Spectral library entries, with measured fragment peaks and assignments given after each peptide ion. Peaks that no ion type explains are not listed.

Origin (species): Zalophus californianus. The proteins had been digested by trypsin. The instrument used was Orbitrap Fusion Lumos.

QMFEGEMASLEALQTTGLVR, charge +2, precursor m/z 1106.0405
'175.119' '37' (y1), '213.160' '9' (internal LV), '232.111' '21' (a2), '242.095' '19' (b2-H2O), '249.124' '8' (internal FE-CO), '260.106' '28' (b2),
'277.118' '36' (internal FE), '334.140' '20' (internal FEG), '390.149' '20' (b3-NH3), '407.174' '22' (b3), '444.295' '13' (y4), '518.207' '13' (b4-H2O),
'545.343' '11' (y5), '646.387' '22' (y6), '704.271' '12' (b6-H2O), '774.446' '30' (y7), '887.529' '23' (y8), '958.564' '41' (y9),
'959.568' '45' (y9 isotope), '1087.607' '48' (y10), '1097.537' '17' (parent-NH3++), '1200.686' '25' (y11), '1287.724' '67' (y12), '1288.724' '100' (y12 isotope),
'1341.743' '9' (y13-NH3), '1358.760' '48' (y13), '1489.808' '23' (y14), '1601.823' '10' (y15-NH3)
Posterior probability: 0.90

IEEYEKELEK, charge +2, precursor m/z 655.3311
'129.103' '37' (y1-H2O), '130.087' '20' (y1-NH3), '136.076' '17' (imm Y), '147.113' '32' (y1), '215.140' '100' (a2), '243.135' '82' (b2),
'258.146' '24' (y2-H2O), '259.094' '15' (internal EE), '265.120' '11' (internal EY-CO), '276.157' '15' (y2), '293.115' '12' (internal EY), '372.179' '23' (b3),
'389.242' '17' (y3), '469.749' '9' (y7++), '500.274' '24' (y4-H2O), '518.286' '24' (y4), '525.264' '22' (y8-H2O++), '534.271' '9' (y8++),
'550.254' '12' (internal EYEK), '589.786' '26' (y9-H2O++), '598.792' '20' (y9++), '646.380' '32' (y5), '757.413' '8' (y6-H2O), '774.372' '8' (b6-H2O),
'775.422' '32' (y6), '792.381' '19' (b6), '903.417' '14' (b7-H2O), '921.429' '25' (b7), '938.489' '52' (y7), '1049.521' '16' (y8-H2O),
'1050.497' '14' (y8-NH3), '1067.532' '71' (y8), '1178.565' '11' (y9-H2O), '1196.575' '43' (y9)
Posterior probability: 0.99

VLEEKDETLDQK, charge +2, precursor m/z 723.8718
'129.102' '67' (y1-H2O), '130.086' '21' (y1-NH3), '147.112' '34' (y1), '185.164' '100' (a2), '213.160' '54' (b2), '215.139' '12' (internal TL),
'243.134' '15' (internal LE), '257.160' '36' (y2-H2O), '258.145' '66' (y2-NH3), '259.093' '8' (internal EE), '275.171' '41' (y2), '342.203' '11' (b3),
'372.176' '10' (internal LEE), '373.175' '9' (y3-NH3), '390.198' '22' (y3), '471.243' '8' (b4), '503.282' '13' (y4), '544.262' '9' (y9-H2O++),
'553.275' '13' (y9++), '604.332' '19' (y5), '608.788' '27' (y10-H2O++), '617.797' '11' (y10++), '674.334' '29' (y11++), '714.365' '11' (b6),
'733.364' '20' (y6), '831.372' '19' (y7-NH3), '848.396' '53' (y7), '959.450' '8' (y8-NH3), '976.492' '34' (y8), '1087.530' '7' (y9-H2O),
'1088.503' '9' (y9-NH3), '1105.532' '30' (y9), '1154.543' '8' (b10-H2O), '1172.559' '21' (b10), '1216.569' '11' (y10-H2O), '1217.570' '11' (y10-H2O isotope),
'1234.573' '45' (y10)
Posterior probability: 0.99

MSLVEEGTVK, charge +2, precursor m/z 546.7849
'104.053' '60' (imm M), '129.103' '42' (y1-H2O), '130.087' '18' (y1-NH3), '147.113' '40' (y1), '191.086' '43' (a2), '201.070' '23' (b2-H2O),
'219.081' '42' (b2), '246.183' '12' (y2), '314.155' '54' (b3-H2O), '332.166' '15' (b3), '404.253' '28' (y4), '533.297' '33' (y5),
'644.328' '19' (y6-H2O), '662.340' '93' (y6), '761.408' '100' (y7), '874.493' '67' (y8), '961.526' '85' (y9)
Posterior probability: 0.99

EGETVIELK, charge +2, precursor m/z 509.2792
'102.055' '31' (a1), '129.103' '28' (y1-H2O), '130.087' '16' (y1-NH3), '147.113' '39' (y1), '159.077' '10' (a2), '169.062' '29' (b2-H2O),
'173.129' '18' (internal TV-CO), '185.166' '6' (internal VI-CO), '187.072' '14' (b2), '201.124' '59' (internal TV), '213.088' '11' (internal ET-H2O), '213.161' '6' (internal VI),
'215.140' '10' (internal IE-CO), '231.099' '6' (internal ET), '242.188' '7' (y2-H2O), '243.136' '24' (internal IE), '260.199' '67' (y2), '298.106' '18' (b3-H2O),
'342.204' '11' (internal VIE), '371.232' '39' (y3-H2O), '389.242' '33' (y3), '399.154' '33' (b4-H2O), '443.253' '10' (internal ETVI), '498.223' '8' (b5-H2O),
'502.327' '100' (y4), '601.396' '41' (y5), '702.443' '39' (y6), '831.486' '8' (y7), '888.509' '9' (y8)
Posterior probability: 0.99